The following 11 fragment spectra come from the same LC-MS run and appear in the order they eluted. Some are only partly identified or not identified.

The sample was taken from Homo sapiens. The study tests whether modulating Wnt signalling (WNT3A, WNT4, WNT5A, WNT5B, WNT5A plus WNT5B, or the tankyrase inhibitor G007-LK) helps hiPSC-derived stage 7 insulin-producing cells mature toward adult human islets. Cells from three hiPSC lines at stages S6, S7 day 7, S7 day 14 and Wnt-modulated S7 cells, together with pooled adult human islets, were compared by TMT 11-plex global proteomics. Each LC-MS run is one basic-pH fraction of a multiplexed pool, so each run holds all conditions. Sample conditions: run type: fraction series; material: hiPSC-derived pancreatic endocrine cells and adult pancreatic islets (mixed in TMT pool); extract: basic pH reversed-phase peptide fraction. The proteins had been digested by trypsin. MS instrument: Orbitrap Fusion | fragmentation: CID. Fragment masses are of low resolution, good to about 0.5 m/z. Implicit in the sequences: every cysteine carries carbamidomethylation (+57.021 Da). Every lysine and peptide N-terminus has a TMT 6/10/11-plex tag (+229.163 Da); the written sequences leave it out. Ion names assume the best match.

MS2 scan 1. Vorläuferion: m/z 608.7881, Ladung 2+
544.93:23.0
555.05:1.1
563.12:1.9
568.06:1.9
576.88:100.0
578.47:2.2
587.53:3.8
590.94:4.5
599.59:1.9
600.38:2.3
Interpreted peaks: -
Candidate sequences:
  LGCTM(ox)SM(ox)R 60%

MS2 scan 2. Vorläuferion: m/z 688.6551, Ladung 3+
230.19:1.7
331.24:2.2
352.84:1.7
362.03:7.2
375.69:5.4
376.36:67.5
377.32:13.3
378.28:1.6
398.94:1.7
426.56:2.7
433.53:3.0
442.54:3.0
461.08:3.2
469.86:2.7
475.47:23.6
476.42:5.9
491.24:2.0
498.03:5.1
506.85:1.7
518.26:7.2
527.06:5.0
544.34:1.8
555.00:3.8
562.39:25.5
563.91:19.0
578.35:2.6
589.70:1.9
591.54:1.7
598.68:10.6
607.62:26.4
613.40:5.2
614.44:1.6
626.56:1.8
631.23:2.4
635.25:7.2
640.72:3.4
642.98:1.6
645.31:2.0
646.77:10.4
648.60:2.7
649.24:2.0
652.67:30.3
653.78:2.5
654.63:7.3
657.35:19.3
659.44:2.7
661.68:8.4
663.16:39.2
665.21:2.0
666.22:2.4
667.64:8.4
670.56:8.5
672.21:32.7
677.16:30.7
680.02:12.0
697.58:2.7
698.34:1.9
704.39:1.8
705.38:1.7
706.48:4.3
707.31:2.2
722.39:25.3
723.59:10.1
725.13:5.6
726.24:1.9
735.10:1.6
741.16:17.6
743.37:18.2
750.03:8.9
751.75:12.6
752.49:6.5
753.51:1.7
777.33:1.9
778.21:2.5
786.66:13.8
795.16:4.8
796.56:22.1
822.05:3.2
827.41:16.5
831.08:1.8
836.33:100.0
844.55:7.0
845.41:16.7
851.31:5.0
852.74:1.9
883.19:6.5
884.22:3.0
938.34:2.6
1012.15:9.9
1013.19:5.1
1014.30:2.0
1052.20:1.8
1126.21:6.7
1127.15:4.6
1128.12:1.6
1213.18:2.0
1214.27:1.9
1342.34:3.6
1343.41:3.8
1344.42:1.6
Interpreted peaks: 836.33 (b13-H2O²⁺), 376.36 (y1), 663.16 (b10-H2O²⁺), 672.21 (b10²⁺), 607.62 (b9²⁺), 562.39 (y3), 722.39 (y4), 475.47 (y2), 796.56 (b5), 563.91 (b8²⁺), 377.32 (y1 isotope), 751.75 (b11²⁺), 670.56 (y10²⁺), 476.42 (y2 isotope), 527.06 (y7²⁺), 469.86 (y6²⁺), 578.35 (b3)
Candidate sequences:
  CTSM(ox)ASENSECSVK 99%
Formula: C75[13C]8H140N20[15N]2O32S3
Calculated monoisotopic mass: 2062.9375 Da
Explained intensity: 49%
Cleavages seen: 10 of 13
Protein: Colipase (CLPS, P04118)

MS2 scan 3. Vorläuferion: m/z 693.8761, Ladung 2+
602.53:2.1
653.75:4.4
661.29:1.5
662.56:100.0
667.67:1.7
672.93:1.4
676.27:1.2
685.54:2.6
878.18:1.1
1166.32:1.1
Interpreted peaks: -
Candidate sequences:
  SGNFSAAM(ox)K 60%

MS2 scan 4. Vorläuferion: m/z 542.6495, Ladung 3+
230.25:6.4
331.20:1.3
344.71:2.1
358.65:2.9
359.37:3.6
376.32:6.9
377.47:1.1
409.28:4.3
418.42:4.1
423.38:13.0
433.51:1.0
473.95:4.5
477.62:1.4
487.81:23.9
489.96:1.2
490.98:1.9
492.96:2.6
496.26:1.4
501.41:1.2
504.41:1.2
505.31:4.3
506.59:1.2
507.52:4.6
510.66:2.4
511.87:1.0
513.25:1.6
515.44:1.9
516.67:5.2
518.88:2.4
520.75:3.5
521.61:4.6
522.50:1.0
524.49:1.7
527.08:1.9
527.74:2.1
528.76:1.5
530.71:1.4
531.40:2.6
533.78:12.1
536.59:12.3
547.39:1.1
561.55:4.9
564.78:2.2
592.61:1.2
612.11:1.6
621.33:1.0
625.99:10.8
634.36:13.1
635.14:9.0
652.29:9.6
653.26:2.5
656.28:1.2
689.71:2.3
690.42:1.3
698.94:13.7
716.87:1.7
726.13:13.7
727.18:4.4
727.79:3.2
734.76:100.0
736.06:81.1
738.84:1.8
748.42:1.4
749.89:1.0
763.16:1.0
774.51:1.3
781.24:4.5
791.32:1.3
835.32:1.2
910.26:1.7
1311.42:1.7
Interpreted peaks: 487.81 (b4²⁺), 634.36 (y6²⁺ or y3-H2O), 423.38 (b3²⁺ or y6³⁺), 536.59 (parent-H2O³⁺), 625.99 (b6²⁺), 652.29 (y3), 376.32 (y1), 561.55 (b5²⁺), 781.24 (y4), 505.31 (y2), 358.65 (b2²⁺), 653.26 (y3 isotope), 377.47 (y1 isotope)
Candidate sequences:
  EKEEFEK 99%
Formula: C65[13C]12H123N12[15N]3O22
Calculated monoisotopic mass: 1624.9281 Da
Explained intensity: 24%
Cleavages seen: 5 of 6
Protein: U3 small nucleolar RNA-associated protein 6 homolog (UTP6, Q9NYH9)

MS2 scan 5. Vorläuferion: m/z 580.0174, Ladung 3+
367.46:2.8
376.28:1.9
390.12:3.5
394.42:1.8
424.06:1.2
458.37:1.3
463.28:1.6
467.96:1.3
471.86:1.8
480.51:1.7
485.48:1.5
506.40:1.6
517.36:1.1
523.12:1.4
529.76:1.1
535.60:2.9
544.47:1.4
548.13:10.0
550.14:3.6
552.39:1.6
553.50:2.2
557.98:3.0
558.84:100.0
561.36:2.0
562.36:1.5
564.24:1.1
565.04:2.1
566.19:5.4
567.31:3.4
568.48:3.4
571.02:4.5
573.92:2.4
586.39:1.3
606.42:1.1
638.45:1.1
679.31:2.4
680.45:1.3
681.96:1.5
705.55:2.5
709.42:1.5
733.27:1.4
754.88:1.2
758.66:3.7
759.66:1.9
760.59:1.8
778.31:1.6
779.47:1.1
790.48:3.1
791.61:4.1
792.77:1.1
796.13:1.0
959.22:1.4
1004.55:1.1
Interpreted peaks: 367.46 (y2²⁺)
Candidate sequences:
  SYEADPLKK 90%
Formula: C71[13C]12H135N14[15N]3O22
Calculated monoisotopic mass: 1737.0281 Da
Explained intensity: 1%
Cleavages seen: 1 of 8
Protein: Glutathione S-transferase C-terminal domain-containing protein (GSTCD, Q8NEC7)

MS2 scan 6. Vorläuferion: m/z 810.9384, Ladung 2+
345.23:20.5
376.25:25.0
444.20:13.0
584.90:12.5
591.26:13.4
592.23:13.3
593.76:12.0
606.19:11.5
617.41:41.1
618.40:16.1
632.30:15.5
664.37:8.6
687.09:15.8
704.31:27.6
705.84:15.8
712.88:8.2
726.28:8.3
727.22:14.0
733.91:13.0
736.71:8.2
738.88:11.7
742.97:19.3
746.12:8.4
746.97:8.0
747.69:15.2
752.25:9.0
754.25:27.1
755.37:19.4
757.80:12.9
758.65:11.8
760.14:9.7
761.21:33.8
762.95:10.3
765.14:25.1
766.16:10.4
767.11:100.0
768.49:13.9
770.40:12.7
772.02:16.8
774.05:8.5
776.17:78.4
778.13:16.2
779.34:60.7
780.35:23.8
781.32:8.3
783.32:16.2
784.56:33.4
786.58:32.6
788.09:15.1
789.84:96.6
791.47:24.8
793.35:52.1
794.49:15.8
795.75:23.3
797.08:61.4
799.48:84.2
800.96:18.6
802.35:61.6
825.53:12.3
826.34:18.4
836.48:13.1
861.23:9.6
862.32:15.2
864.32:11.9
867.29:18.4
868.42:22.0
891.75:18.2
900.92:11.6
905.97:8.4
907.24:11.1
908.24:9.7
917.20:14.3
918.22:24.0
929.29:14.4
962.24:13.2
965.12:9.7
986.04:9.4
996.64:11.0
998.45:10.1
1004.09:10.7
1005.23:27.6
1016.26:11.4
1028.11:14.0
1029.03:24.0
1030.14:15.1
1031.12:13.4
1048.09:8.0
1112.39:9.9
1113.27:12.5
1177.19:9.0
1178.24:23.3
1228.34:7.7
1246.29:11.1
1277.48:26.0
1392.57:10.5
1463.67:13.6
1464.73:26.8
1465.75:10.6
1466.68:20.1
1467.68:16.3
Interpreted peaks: 802.35 (parent-H2O²⁺), 617.41 (y4), 704.31 (y5), 754.25 (b4), 376.25 (y1), 345.23 (b1), 867.29 (y6), 618.40 (y4 isotope), 591.26 (b3), 444.20 (b2), 726.28 (a4), 1228.34 (b9-NH3)
Candidate sequences:
  DVFYYSPSGK 90%
Formula: C71[13C]8H115N13[15N]2O21
Calculated monoisotopic mass: 1619.8601 Da
Explained intensity: 14%
Cleavages seen: 7 of 9
Protein: Methyl-CpG-binding domain protein 3 (MBD3, O95983)

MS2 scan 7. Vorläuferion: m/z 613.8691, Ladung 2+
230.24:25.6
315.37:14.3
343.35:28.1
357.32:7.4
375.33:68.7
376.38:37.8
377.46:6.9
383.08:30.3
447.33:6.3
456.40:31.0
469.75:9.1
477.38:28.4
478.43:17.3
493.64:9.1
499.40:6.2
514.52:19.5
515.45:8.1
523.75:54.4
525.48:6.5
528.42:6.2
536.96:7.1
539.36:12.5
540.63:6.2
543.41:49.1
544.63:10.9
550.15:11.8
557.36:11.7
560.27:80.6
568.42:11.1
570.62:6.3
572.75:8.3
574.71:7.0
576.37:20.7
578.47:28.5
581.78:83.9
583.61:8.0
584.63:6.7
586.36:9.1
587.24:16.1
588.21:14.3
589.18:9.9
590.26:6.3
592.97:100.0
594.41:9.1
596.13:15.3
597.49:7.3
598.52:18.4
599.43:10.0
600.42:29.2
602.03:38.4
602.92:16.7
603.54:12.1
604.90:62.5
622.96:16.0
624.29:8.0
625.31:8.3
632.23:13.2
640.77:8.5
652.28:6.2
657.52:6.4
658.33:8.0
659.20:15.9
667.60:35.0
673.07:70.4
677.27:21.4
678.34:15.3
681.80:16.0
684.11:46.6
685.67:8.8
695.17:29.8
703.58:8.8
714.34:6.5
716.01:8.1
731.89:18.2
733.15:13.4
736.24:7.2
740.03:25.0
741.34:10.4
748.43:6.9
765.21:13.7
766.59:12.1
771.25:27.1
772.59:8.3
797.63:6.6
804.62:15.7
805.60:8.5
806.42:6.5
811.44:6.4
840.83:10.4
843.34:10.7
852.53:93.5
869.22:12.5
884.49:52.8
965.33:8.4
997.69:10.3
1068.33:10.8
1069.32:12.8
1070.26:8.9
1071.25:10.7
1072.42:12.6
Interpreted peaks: 852.53 (b6), 375.33 (y3), 604.90 (parent-H2O²⁺), 884.49 (y8), 543.41 (b3), 684.11 (y6), 456.40 (b2), 343.35 (b1), 771.25 (y7), 587.24 (y5), 315.37 (a1), 357.32 (y3-H2O), 525.48 (b3-H2O)
Candidate sequences:
  ILSPPDISR 99%
Formula: C52[13C]4H96N13[15N]O16
Calculated monoisotopic mass: 1225.7233 Da
Explained intensity: 26%
Cleavages seen: 5 of 8
Protein: E3 ubiquitin-protein ligase RNF213 (RNF213, Q63HN8)

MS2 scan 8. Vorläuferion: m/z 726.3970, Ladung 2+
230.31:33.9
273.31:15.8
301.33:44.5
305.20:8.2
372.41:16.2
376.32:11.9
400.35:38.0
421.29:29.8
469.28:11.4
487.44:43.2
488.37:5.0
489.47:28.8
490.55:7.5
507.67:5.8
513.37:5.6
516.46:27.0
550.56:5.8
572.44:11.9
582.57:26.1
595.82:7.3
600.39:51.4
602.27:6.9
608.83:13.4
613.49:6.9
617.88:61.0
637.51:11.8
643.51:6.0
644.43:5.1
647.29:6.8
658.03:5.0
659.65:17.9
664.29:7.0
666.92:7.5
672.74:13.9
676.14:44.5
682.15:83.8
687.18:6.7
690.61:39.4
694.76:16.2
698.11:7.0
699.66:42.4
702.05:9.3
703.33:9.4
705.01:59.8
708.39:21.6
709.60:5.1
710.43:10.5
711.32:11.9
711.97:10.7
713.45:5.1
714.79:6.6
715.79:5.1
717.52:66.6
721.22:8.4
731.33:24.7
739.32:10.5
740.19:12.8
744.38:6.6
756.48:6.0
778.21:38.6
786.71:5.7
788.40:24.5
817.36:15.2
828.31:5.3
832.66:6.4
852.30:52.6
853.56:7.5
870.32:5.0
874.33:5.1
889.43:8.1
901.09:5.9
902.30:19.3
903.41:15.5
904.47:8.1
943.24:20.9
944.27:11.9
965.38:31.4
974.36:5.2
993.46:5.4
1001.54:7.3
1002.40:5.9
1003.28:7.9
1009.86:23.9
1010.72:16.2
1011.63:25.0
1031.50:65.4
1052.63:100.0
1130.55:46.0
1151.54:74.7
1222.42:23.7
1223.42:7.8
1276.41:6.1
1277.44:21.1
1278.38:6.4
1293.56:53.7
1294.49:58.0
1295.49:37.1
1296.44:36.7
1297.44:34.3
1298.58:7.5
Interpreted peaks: 1052.63 (y9), 1151.54 (y10), 717.52 (parent-H2O²⁺), 1031.50 (b8), 852.30 (y7), 600.39 (b4), 1130.55 (b9), 301.33 (b1), 487.44 (b3), 400.35 (b2), 965.38 (y8), 421.29 (y3), 582.57 (b4-H2O), 731.33 (b5), 788.40 (b6), 902.30 (b7), 372.41 (a2), 273.31 (a1), 572.44 (a4), 469.28 (b3-H2O), 721.22 (y6), 305.20 (y2-NH3), 664.29 (y5), 647.29 (y5-NH3), 713.45 (b5-H2O), 488.37 (b3 isotope)
Candidate sequences:
  AVSIMGNEVFR 99%
Formula: C61[13C]4H107N16[15N]O18S
Calculated monoisotopic mass: 1450.7805 Da
Explained intensity: 40%
Cleavages seen: 9 of 10
Protein: Intermembrane lipid transfer protein VPS13C (VPS13C, Q709C8)

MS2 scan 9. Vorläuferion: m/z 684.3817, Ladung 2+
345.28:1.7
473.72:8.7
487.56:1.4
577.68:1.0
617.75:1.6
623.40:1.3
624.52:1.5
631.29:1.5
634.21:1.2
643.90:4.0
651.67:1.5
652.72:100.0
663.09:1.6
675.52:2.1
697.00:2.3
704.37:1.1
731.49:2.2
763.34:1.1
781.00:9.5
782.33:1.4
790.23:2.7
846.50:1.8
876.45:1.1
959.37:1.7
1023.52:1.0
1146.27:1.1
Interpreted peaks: 675.52 (parent-H2O²⁺)
Candidate sequences:
  DM(ox)ILQFISR 90%
Formula: C58[13C]4H103N14[15N]O17S
Calculated monoisotopic mass: 1366.7482 Da
Explained intensity: 1%
Cleavages seen: 0 of 8
Protein: Dynamin-2 (DNM2, P50570)

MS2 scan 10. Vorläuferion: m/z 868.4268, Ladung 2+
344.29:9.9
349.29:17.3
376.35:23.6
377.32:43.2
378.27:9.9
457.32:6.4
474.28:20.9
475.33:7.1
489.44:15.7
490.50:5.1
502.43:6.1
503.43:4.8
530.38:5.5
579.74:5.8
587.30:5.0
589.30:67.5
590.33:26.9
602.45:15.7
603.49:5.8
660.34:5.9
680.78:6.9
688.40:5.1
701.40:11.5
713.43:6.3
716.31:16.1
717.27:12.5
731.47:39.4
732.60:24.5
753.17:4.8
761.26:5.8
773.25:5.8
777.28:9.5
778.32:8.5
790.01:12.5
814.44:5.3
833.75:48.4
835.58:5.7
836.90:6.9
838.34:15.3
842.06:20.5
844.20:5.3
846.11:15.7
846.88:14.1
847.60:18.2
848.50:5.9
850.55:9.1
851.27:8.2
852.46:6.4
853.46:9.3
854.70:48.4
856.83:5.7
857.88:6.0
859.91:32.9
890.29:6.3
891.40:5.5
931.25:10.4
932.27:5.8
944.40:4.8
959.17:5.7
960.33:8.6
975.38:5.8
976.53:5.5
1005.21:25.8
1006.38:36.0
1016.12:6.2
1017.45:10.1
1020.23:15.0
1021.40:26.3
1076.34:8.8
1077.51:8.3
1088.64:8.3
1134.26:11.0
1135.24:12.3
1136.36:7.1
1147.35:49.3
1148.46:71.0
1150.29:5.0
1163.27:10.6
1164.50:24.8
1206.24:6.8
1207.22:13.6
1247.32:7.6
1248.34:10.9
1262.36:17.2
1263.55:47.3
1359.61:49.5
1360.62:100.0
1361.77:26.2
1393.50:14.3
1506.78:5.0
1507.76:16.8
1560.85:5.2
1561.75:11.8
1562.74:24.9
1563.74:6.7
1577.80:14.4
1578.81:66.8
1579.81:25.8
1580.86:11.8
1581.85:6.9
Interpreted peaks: 1359.61 (b10), 377.32 (y3), 859.91 (parent-H2O²⁺), 474.28 (y4), 716.31 (b4), 1561.75 (b12), 378.27 (y3 isotope), 344.29 (b1), 777.28 (y7), 475.33 (y4 isotope), 457.32 (y4-NH3), 502.43 (a2), 773.25 (b5), 530.38 (b2), 688.40 (a4), 587.30 (b3)
Candidate sequences:
  NWGEGWGFVPSDR 90%
Formula: C77[13C]4H111N20[15N]O22
Calculated monoisotopic mass: 1734.8317 Da
Explained intensity: 15%
Cleavages seen: 9 of 12
Protein: Pancreatic alpha-amylase (AMY2A, P04746)

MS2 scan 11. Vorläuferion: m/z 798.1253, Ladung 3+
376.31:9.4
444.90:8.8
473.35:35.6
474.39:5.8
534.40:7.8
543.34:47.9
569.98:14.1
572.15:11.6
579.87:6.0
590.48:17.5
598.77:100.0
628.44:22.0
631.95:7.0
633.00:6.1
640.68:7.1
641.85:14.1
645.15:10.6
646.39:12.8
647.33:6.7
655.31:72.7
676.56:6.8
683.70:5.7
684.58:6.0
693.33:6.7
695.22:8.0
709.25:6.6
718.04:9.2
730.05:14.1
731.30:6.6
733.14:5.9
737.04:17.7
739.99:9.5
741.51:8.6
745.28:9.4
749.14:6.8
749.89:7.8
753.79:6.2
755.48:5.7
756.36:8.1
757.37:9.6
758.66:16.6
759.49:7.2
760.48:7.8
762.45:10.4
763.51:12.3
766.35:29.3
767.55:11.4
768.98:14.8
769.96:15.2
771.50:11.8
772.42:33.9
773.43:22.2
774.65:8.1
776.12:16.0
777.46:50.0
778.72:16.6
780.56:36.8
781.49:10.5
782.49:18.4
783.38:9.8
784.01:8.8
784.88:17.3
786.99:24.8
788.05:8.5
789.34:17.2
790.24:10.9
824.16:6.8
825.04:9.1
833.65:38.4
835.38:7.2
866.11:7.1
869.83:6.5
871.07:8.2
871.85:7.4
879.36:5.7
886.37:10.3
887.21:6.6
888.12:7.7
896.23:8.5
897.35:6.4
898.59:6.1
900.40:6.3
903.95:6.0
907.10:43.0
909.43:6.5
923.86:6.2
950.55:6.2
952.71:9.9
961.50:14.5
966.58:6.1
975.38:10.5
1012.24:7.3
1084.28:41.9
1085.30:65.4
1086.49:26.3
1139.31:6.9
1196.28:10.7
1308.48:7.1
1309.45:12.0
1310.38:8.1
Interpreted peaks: 598.77 (b10²⁺), 655.31 (b11²⁺), 1084.28 (y8), 772.42 (y5-NH3), 782.49 (b6), 590.48 (y3 or y9-H2O²⁺), 789.34 (y5), 569.98 (b9²⁺), 771.50 (y5-H2O), 572.15 (b4), 790.24 (y5 isotope), 886.37 (y6), 783.38 (b6 isotope), 376.31 (y1), 749.14 (y12²⁺), 887.21 (y6 isotope), 879.36 (b7-NH3)
Candidate sequences:
  SPASPLNNQGIPTPAQLTK 90%
Formula: C100[13C]8H180N26[15N]2O32
Calculated monoisotopic mass: 2391.3528 Da
Explained intensity: 27%
Cleavages seen: 9 of 18
Protein: BTB/POZ domain-containing protein KCTD1 (KCTD1, Q719H9)